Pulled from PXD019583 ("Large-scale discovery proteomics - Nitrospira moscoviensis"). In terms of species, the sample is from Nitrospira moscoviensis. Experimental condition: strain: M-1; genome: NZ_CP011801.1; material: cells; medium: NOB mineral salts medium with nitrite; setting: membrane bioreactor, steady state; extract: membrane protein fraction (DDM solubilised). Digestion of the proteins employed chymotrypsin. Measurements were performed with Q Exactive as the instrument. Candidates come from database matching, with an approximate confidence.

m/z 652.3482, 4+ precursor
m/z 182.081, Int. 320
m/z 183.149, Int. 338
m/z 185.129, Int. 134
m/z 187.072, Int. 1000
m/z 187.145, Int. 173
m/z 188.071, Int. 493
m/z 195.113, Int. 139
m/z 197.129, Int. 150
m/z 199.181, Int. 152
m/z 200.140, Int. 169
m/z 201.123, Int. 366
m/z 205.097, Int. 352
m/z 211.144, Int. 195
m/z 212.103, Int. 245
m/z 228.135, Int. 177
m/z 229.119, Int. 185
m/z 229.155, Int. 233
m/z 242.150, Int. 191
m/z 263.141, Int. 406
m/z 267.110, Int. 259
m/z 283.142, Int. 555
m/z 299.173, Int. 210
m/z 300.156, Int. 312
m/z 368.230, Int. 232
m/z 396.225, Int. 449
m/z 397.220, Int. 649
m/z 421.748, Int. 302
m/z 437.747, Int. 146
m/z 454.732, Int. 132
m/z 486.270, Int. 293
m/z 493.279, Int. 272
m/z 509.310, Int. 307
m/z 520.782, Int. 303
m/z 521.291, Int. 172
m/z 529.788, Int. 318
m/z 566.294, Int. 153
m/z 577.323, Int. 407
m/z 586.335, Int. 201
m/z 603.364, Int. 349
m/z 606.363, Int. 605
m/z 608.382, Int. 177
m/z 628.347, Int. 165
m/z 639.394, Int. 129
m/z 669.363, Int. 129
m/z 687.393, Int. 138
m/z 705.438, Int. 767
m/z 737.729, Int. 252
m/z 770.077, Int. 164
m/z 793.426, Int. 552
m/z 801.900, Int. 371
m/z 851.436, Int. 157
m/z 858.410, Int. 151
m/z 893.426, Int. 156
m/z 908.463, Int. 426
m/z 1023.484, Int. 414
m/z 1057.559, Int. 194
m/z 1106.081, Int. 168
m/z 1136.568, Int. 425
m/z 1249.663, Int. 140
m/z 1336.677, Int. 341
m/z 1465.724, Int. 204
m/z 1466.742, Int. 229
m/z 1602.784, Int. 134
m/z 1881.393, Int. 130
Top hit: DALPPGGALIVHESLIDDARKSNAF (confidence 99%)
PTMs: none; Intensity explained: 42%; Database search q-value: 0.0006; Protein: Tetracenomycin polyketide synthesis 8-O-methyl transferase TcmO (tcmO, A0A0K2GC41); Residues: 262-286; Taxon: Nitrospira moscoviensis; Neutral mass: 2605.364 Da; Order not fixed by the main ion series: D1-A2, P4-I10, A19-R20, K21-F25
Peak labels:
m/z 182.081, Int. 320 n/a
m/z 183.149, Int. 338 n/a
m/z 185.129, Int. 134 n/a
m/z 187.072, Int. 1000 b2
m/z 187.145, Int. 173 n/a
m/z 188.071, Int. 493 n/a
m/z 195.113, Int. 139 n/a
m/z 197.129, Int. 150 n/a
m/z 199.181, Int. 152 n/a
m/z 200.140, Int. 169 n/a
m/z 201.123, Int. 366 n/a
m/z 205.097, Int. 352 n/a
m/z 211.144, Int. 195 n/a
m/z 212.103, Int. 245 int PGG
m/z 228.135, Int. 177 n/a
m/z 229.119, Int. 185 n/a
m/z 229.155, Int. 233 n/a
m/z 242.150, Int. 191 int GAL
m/z 263.141, Int. 406 n/a
m/z 267.110, Int. 259 n/a
m/z 283.142, Int. 555 int PGGA
m/z 299.173, Int. 210 int GGAL
m/z 300.156, Int. 312 b3
m/z 368.230, Int. 232 n/a
m/z 396.225, Int. 449 int PGGAL
m/z 397.220, Int. 649 y7²⁺
m/z 421.748, Int. 302 n/a
m/z 437.747, Int. 146 n/a
m/z 454.732, Int. 132 y8²⁺
m/z 486.270, Int. 293 n/a
m/z 493.279, Int. 272 int PPGGAL
m/z 509.310, Int. 307 int PGGALI
m/z 520.782, Int. 303 n/a
m/z 521.291, Int. 172 n/a
m/z 529.788, Int. 318 n/a
m/z 566.294, Int. 153 y5
m/z 577.323, Int. 407 n/a
m/z 586.335, Int. 201 n/a
m/z 603.364, Int. 349 n/a
m/z 606.363, Int. 605 n/a
m/z 608.382, Int. 177 n/a
m/z 628.347, Int. 165 n/a
m/z 639.394, Int. 129 n/a
m/z 669.363, Int. 129 n/a
m/z 687.393, Int. 138 n/a
m/z 705.438, Int. 767 n/a
m/z 737.729, Int. 252 n/a
m/z 770.077, Int. 164 n/a
m/z 793.426, Int. 552 y7
m/z 801.900, Int. 371 y14²⁺
m/z 851.436, Int. 157 y15²⁺
m/z 858.410, Int. 151 n/a
m/z 893.426, Int. 156 n/a
m/z 908.463, Int. 426 y8
m/z 1023.484, Int. 414 y9
m/z 1057.559, Int. 194 n/a
m/z 1106.081, Int. 168 n/a
m/z 1136.568, Int. 425 y10
m/z 1249.663, Int. 140 y11
m/z 1336.677, Int. 341 y12
m/z 1465.724, Int. 204 y13
m/z 1466.742, Int. 229 n/a
m/z 1602.784, Int. 134 y14
m/z 1881.393, Int. 130 n/a